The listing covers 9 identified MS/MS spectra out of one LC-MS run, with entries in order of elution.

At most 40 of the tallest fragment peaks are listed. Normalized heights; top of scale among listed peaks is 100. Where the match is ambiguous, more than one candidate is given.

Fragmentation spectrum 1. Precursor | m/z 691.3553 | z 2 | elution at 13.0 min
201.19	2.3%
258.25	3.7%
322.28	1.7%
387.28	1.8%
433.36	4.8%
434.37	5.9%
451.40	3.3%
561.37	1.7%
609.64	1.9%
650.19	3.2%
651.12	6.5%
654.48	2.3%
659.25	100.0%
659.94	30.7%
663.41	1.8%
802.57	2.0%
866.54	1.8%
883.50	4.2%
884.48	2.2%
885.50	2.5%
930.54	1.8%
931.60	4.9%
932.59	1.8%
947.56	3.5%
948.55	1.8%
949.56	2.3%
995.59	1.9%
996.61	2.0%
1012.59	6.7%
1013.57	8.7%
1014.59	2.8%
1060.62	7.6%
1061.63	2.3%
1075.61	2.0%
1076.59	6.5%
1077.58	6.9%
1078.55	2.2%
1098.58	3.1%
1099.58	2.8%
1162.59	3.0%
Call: [+304.2054]-QQQLEEM[+15.9949]R (prob. 90%)
Fragment matches:
ion	m/z
b6	1060.62
y3-17	434.37
b5	931.60
b1	433.36
y3	451.40
b6 iso1	1061.63
y7	949.56
b4	802.57
y2	322.28
b2	561.37

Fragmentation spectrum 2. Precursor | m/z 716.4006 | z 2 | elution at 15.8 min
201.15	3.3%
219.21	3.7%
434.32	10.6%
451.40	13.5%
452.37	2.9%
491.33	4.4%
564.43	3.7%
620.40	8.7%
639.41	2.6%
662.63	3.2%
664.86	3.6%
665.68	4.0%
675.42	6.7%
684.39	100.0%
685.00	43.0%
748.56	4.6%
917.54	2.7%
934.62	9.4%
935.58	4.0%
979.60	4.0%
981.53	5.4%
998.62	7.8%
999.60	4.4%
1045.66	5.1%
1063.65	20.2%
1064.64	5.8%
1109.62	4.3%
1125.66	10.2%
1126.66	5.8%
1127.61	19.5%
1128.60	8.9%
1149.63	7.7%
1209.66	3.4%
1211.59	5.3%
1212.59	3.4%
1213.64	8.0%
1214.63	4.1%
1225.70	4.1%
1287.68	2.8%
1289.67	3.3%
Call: [+304.2054]-EGEM[+15.9949]TLK[+304.2054] (prob. 90%)
Fragment matches:
ion	m/z
y1	451.40
b1	434.32
b3	620.40
y6	998.62
y6 iso1	999.60
b2	491.33
y3	665.68
y2	564.43
y1 iso1	452.37

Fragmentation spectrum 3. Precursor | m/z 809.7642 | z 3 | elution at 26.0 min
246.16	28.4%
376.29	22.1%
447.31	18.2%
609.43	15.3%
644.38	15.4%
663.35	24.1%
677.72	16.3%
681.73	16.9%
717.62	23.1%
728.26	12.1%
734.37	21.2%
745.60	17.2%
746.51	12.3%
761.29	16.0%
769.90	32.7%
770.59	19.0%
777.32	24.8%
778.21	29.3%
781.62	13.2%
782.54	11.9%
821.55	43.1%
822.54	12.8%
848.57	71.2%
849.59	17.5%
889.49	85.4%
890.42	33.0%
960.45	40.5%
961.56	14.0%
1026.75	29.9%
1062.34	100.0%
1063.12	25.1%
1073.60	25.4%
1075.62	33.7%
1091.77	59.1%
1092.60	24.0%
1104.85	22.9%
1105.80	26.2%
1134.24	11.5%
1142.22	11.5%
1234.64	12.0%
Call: [+304.2054]-AATASDTK[+304.2054]LAPETSNDAR (prob. 90%)
Fragment matches:
ion	m/z
y8	889.49
b16^2	1091.77
b6	821.55
y9	960.45
y8 iso1	890.42
b10^2	769.90
y17^2	1026.75
y2	246.16
y10	1073.60
y6	663.35
b1	376.29
b9^2	734.37
b2	447.31
y9 iso1	961.56
b6 iso1	822.54

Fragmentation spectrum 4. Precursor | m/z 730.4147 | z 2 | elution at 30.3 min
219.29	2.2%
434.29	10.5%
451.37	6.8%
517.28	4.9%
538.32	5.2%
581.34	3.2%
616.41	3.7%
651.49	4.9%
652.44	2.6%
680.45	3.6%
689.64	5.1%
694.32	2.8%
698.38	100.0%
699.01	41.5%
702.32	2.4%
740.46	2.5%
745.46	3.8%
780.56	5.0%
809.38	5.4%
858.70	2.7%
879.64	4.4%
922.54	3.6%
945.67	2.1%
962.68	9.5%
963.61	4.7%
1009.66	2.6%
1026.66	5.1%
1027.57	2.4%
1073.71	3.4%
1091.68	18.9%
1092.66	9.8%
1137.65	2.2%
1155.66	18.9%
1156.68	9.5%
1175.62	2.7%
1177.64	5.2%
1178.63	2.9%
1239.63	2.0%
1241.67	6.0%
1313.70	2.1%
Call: [+304.2054]-EM[+15.9949]VELSK[+304.2054] (prob. 90%)
Fragment matches:
ion	m/z
b1	434.29
y1	451.37
b4	809.38
y2	538.32
y6	1026.66
y4	780.56
y3	651.49
y5	879.64
b3	680.45
b5	922.54
b2	581.34
y6 iso1	1027.57

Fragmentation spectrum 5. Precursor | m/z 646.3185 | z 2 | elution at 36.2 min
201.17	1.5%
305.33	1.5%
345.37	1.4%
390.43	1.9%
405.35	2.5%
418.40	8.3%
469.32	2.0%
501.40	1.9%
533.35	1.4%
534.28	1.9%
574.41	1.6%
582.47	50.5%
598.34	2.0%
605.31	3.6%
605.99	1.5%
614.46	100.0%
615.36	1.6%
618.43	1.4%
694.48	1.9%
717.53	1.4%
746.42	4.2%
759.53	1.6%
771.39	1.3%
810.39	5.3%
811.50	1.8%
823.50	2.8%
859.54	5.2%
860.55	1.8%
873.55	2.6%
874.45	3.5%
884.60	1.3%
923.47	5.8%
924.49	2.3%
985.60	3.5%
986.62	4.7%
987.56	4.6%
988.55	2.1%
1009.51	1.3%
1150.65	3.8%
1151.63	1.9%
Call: [+304.2054]-IM[+15.9949]EEFM[+15.9949]R (prob. 90%)
Fragment matches:
ion	m/z
b1	418.40
y6	874.45
b4	823.50
y3	469.32
a1	390.43
b3	694.48

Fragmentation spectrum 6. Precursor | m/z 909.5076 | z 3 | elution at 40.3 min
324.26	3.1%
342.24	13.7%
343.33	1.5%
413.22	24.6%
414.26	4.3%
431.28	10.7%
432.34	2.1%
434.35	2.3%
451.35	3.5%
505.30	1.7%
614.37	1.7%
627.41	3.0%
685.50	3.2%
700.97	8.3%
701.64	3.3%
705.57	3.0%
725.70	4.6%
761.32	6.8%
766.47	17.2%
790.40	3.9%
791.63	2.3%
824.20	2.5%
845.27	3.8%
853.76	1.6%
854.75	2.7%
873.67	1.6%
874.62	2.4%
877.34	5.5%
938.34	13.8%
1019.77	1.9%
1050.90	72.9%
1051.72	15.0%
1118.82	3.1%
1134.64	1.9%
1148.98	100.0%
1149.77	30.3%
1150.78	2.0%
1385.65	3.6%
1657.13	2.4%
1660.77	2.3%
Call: [+42.0106]-SETAPVPQPASVAPEK[+304.2054]PAATK[+304.2054] (prob. 90%)
Fragment matches:
ion	m/z
y17^2	1148.98
y15^2	1050.90
b4-18	413.22
y17^3	766.47
y13^2	938.34
b3-18	342.24
b4	431.28
y15^3	700.97
y9^2	761.32
y8^2	725.70
b4-18 iso1	414.26
y11-18^2	845.27
y1	451.35
b6	627.41
y1-17	434.35
b4 iso1	432.34

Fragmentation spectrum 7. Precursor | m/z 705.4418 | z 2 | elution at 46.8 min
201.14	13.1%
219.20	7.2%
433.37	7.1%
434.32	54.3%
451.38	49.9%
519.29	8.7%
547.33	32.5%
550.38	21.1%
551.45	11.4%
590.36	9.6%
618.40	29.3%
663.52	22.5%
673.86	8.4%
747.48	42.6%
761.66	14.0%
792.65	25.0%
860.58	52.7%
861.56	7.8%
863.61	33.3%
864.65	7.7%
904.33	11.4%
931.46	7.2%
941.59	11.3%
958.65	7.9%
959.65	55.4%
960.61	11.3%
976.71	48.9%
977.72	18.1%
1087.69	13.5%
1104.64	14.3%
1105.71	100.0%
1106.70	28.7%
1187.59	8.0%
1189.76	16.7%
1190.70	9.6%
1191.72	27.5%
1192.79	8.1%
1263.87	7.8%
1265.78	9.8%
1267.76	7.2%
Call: [+304.2054]-ELAELVK[+304.2054] (prob. 99%)
Fragment matches:
ion	m/z
b6	959.65
b1	434.32
b5	860.58
y1	451.38
y6	976.71
b4	747.48
y5	863.61
b2	547.33
b3	618.40
y4	792.65
y3	663.52
y2	550.38
y6 iso1	977.72
b6 iso1	960.61
b6-18	941.59
a3	590.36
a2	519.29
y6-18	958.65
b5 iso1	861.56
y5 iso1	864.65
y1-18	433.37

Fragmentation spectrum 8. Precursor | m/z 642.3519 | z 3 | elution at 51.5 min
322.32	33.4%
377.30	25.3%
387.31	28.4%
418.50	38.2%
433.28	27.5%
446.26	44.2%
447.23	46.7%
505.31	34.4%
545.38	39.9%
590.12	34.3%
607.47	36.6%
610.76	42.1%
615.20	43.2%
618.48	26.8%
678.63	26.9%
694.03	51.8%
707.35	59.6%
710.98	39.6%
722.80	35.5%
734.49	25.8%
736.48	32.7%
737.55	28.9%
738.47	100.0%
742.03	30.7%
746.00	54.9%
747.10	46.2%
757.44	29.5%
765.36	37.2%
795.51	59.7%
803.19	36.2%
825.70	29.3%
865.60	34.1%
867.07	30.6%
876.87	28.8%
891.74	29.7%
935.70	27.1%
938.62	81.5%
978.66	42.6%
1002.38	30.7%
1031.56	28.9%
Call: [+304.2054]-SILSSLSGEELQTTR (prob. 90%)
Fragment matches:
ion	m/z
y11^2	610.76
y13^2 or b11^2	710.98
y4 or b2	505.31
b9^2	590.12
b14-18^2	867.07
b13^2	825.70
b8-18	1031.56
b3 or y5	618.48
y3	377.30

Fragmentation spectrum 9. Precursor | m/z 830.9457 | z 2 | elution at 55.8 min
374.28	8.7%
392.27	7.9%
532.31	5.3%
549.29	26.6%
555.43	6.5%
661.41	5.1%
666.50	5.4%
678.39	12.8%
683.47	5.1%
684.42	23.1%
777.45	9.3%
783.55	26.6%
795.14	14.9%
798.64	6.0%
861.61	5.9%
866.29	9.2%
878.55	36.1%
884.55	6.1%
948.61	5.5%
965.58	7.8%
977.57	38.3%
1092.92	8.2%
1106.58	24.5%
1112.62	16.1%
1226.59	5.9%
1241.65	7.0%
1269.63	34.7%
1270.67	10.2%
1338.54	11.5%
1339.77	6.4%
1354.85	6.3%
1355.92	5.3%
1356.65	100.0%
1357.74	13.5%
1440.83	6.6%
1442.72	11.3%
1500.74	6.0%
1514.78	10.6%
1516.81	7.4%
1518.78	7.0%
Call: [+304.2054]-SYEVTVENFLR (prob. 99%)
Fragment matches:
ion	m/z
b9-17	1356.65
y8	977.57
y7	878.55
y10	1269.63
y4	549.29
b4	783.55
y9	1106.58
b3	684.42
b7	1112.62
b9-17 iso1	1357.74
y5	678.39
y10 iso1	1270.67
y6	777.45
b1	392.27
b6-18	965.58
b2	555.43
b5	884.55
b8	1226.59
y7-17	861.61
b3-18	666.50
y4-17	532.31
y5-17	661.41

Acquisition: In terms of species, the sample is from Rattus rattus. enzyme=trypsin. Mass spectrometer LTQ Orbitrap Velos, fragmentation CID. MS2 resolution: low (0.5 m/z tolerance).